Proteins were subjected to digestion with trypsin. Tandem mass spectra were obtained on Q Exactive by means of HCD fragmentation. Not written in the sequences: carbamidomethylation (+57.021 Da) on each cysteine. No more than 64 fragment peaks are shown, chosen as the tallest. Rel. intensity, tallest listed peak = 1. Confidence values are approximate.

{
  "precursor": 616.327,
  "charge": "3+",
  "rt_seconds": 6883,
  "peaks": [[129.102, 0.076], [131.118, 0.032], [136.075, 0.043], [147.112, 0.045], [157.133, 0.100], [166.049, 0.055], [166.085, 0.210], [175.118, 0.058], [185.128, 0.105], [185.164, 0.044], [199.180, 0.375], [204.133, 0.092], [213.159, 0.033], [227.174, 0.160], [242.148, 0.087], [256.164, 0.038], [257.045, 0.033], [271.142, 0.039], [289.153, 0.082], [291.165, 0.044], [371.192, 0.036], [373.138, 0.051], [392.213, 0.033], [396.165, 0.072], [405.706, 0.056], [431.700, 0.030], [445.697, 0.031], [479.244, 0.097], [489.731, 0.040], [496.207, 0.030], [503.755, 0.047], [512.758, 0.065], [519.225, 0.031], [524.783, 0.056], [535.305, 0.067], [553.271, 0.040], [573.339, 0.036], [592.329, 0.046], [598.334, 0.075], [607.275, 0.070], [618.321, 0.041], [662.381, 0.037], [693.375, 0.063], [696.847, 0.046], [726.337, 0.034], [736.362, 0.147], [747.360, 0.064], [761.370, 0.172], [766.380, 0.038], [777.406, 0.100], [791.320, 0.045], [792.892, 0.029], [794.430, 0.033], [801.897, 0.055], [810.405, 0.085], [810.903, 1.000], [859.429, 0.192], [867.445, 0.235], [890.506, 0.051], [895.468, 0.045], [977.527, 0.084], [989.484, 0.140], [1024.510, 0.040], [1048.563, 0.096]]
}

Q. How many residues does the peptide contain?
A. Length: 17 residues.

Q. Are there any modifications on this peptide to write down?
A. No, none to report.

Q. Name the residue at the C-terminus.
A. Residue: lysine (K).

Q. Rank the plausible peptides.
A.
1) LLVERPEDTTTLSTSGK	99%

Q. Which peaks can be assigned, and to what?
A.
* 147.112 = y1
* 204.133 = y2
* 291.165 = y3
* 392.213 = y4
* 479.244 = y5
* 592.329 = y6
* 693.375 = y7
* 794.430 = y8
* 895.468 = y9
* 696.847 = y13++
* 761.370 = y14++
* 810.903 = y15++
* 867.445 = y16++
* 227.174 = b2
* 129.102 = y1-H2O
* 801.897 = y15-H2O++
* 199.180 = a2
* 185.164 = LV-CO internal
* 213.159 = LV internal

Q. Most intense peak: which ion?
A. Peak m/z 810.903 -> y15++: the last 15 residues (VERPEDTTTLSTSGK), charge 2+.